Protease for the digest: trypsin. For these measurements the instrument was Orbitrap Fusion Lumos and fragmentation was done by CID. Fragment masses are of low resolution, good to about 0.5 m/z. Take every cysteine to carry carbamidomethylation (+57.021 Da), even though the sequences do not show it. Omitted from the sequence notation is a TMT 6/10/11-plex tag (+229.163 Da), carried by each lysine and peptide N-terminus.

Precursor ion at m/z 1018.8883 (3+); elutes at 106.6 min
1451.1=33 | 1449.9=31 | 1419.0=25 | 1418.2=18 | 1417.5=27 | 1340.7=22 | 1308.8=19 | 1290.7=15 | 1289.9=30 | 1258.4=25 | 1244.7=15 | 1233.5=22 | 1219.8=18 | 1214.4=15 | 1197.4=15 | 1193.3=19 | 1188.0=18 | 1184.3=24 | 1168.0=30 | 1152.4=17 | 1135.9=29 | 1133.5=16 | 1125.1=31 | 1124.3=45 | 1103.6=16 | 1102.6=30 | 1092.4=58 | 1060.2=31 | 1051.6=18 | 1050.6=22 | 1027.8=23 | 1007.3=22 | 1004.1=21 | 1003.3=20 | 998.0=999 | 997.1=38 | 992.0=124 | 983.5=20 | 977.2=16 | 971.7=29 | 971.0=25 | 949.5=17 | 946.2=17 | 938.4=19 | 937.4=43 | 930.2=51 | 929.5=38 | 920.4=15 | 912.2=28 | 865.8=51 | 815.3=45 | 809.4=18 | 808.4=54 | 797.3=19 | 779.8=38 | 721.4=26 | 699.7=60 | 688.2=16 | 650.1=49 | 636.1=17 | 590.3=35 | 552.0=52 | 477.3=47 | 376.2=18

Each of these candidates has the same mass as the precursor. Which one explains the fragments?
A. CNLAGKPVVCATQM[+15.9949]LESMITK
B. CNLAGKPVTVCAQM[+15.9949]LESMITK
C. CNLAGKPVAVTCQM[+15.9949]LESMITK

A, sequence CNLAGKPVVCATQM[+15.9949]LESMITK. Matches (b and y ions) = 25 for A, 22 for B and 22 for C.

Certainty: 0.99
Interpreted peaks: 477.3: y2, 590.3: y3, 721.4: y4, 808.4: y5, 809.4: y5+i, 929.5: b13(2+), 937.4: y6, 938.4: y6+i, 1050.6: y7, 1051.6: y7+i, 1102.6: b6, 1103.6: b6+i, 1184.3: y17(2+)